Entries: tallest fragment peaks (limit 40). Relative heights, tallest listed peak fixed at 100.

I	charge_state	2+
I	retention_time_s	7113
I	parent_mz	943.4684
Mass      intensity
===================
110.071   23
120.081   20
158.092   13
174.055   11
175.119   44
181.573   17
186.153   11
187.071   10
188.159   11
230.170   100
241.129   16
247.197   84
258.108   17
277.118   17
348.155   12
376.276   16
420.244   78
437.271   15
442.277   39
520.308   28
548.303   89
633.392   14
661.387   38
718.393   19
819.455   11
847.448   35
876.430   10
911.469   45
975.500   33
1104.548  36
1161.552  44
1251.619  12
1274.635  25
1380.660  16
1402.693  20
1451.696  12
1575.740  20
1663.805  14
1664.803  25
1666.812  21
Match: (tmt)-W(kyn)QIGEQEFEALM(ox)R (0.90)
Mods: a TMT 6/10/11-plex tag on the N-terminus, oxidation to kynurenine on W1 and oxidation on M12
Calculated monoisotopic mass: 1884.9243 Da
Precursor mass error: -1.1 ppm
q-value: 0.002
Protein match: Alpha-adducin (Add1, Q9QYC0)
Measured neutral mass: 1884.922 Da
Fragment annotation:
  120.08 F immonium
  158.09 y1-NH3
  175.12 y1
  187.07 int. GE
  230.17 intact tag
  258.11 int. EQ
  277.12 int. EF
  348.16 int. FEA
  420.24 b1
  442.28 y4-CH4SO
  520.31 a2
  548.30 b2
  633.39 a3
  661.39 b3
  819.46 a5
  847.45 b5
  911.47 precursor-CH4SO++
  975.50 b6
  1104.55 b7
  1161.55 y10-CH4SO
  1251.62 b8
  1274.64 y11-CH4SO
  1380.66 b9
  1402.69 y12-CH4SO
  1451.70 b10

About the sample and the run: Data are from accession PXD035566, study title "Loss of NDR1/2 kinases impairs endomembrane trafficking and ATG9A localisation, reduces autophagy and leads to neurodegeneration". The sample comes from Mus musculus. Sample conditions: strain: C57BL/6J background; material: hippocampus; time: postnatal day 20; extract: total proteome (phospho-enrichment flow-through), high-pH reversed-phase fraction; tmt mix: 5 control and 5 Ndr1/2 double knockout hippocampi; fraction: high-pH fraction 4. The protein sample was treated with trypsin for digestion. MS/MS on Orbitrap Eclipse, fragmentation by HCD.